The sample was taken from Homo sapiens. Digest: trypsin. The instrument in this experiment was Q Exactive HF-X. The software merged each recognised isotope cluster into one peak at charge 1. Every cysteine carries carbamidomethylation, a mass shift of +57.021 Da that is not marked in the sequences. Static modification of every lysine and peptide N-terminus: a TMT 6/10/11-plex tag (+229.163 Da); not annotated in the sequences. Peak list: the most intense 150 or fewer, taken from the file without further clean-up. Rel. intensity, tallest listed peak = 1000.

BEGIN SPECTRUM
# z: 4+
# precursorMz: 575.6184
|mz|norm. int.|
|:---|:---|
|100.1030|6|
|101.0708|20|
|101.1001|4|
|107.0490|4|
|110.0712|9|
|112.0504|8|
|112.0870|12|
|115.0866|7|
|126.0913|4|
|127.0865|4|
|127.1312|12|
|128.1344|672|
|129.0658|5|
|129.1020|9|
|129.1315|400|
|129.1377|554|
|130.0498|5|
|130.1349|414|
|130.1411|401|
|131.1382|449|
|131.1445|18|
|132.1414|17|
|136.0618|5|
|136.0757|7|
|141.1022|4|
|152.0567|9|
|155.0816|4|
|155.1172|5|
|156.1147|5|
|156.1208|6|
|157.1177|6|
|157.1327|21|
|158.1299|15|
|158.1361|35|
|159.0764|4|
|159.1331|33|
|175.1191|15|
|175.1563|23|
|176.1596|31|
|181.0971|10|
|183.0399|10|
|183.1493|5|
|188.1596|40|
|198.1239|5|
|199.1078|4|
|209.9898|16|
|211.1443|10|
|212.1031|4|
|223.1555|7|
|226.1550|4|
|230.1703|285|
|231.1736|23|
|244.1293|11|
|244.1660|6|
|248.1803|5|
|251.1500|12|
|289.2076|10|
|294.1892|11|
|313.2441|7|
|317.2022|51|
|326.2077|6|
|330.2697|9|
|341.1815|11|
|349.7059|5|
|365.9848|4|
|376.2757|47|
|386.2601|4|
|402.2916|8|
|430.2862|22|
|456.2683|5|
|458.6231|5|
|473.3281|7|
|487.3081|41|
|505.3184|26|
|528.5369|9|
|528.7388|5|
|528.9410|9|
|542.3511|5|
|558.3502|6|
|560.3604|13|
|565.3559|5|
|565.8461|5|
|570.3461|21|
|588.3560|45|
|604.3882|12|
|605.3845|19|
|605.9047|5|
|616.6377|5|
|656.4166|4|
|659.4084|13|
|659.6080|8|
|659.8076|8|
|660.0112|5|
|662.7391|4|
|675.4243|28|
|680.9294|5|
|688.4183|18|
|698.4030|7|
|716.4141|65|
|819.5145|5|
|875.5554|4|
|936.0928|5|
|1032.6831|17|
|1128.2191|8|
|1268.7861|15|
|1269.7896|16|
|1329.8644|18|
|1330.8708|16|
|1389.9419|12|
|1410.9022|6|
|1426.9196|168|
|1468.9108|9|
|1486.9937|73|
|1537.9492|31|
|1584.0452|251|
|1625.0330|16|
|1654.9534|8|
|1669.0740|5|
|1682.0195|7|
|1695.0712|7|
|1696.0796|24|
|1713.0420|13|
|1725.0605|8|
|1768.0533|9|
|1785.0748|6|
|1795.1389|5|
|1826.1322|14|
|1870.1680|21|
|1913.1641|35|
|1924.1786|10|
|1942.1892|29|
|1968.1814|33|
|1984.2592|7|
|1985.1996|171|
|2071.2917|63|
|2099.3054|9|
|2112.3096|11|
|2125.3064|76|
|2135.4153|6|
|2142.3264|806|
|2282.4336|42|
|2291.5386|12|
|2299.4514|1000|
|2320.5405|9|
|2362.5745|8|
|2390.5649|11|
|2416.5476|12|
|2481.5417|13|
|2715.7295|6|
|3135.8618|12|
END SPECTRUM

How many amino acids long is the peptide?
13 residues in total.

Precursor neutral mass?
The neutral mass is 2298.444 Da, from (m/z − 1.00728) × 4.

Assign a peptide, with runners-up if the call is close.
1) SLGTQPPKKAVEK (0.99)

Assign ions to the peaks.
mz,ion
2299.4514,parent
128.1344,reporter
129.1377,reporter
131.1382,reporter
130.1349,reporter
130.1411,reporter
129.1315,reporter
230.1703,whole tag
1584.0452,y8
1486.9937,y7
716.4141,b5
317.2022,b1
376.2757,y1
588.3560,b4
487.3081,b3
675.4243,y4
505.3184,y2
1696.0796,b10
231.1736,whole tag 13C
430.2862,b2
570.3461,b4-18
1870.1680,y11
101.0708,Q immonium
688.4183,a5
131.1445,reporter
132.1414,reporter 13C
1032.6831,y5
1625.0330,b9
560.3604,a4
127.1312,reporter
1389.9419,y6
604.3882,y3
289.2076,a1
1924.1786,b12
402.2916,a2
698.4030,b5-18
1695.0712,y9-17
542.3511,b9^3
1795.1389,b11

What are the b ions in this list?
b1, b2, b3, b4, b5, b9, b10, b11 and b12.

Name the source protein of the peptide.
Nucleolar and coiled-body phosphoprotein 1 (NOLC1, Q14978), residues 303 to 315.

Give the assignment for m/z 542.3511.
m/z 542.3511: b9^3, the first 9 residues (SLGTQPPKK), charge 3+.